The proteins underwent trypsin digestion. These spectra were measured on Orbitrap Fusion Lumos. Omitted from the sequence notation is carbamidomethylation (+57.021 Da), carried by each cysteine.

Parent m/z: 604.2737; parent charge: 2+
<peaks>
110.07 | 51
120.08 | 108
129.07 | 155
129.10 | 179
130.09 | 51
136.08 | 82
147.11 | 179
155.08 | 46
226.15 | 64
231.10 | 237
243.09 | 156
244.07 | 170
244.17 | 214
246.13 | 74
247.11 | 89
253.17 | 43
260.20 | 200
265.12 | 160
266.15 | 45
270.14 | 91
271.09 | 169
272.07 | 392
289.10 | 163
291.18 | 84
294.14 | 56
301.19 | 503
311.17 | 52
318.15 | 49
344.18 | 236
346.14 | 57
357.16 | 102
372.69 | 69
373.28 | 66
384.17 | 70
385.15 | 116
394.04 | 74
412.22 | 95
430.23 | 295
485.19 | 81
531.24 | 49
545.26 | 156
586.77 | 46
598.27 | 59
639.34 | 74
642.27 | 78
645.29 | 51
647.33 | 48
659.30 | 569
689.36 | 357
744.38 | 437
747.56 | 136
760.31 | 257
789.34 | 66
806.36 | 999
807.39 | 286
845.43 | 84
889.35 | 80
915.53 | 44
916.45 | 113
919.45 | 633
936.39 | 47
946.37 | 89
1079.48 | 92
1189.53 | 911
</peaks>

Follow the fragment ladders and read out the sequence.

The precursor sits at m/z 604.2737 with charge 2+, so the neutral mass is 1206.533 Da.

y ions: C-terminus first, starting mass water plus a proton (19.018):
y1 147.11: +128.09 = K
y2 244.17: +97.06 = P
y3 301.19: +57.02 = G
y4 430.23: +129.04 = E
y5 545.26: +115.03 = D
y6 659.30: +114.04 = N
y7 806.36: +147.06 = F
y8 919.45: +113.09 = L/I
y9 1079.48: +160.03 = C(+57.02)
Last y -> MH+ (whole peptide): 128.06 = Q

Spectrum assigned to QCIFNDEGPK (calc. 1206.534 Da). These steps cannot tell L from I.

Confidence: confident, 99%
Peak identities: imm. F 120.08, y(1)-H2O 129.10, y(1)-NH3 130.09, y(1) 147.11, int(GP) 155.08, y(2)-H2O 226.15, y(2) 244.17, b(2)-H2O 271.09, b(2)-NH3 272.07, b(2) 289.10, y(3) 301.19, b(3)-H2O 384.17, b(3)-NH3 385.15, y(4)-H2O 412.22, y(4) 430.23, b(4)-H2O 531.24, y(5) 545.26, y(6)-NH3 642.27, b(5)-H2O 645.29, y(6) 659.30, b(6)-H2O 760.31, y(7)-NH3 789.34, y(7) 806.36, b(7)-H2O 889.35, y(8) 919.45, b(8)-H2O 946.37, y(9) 1079.48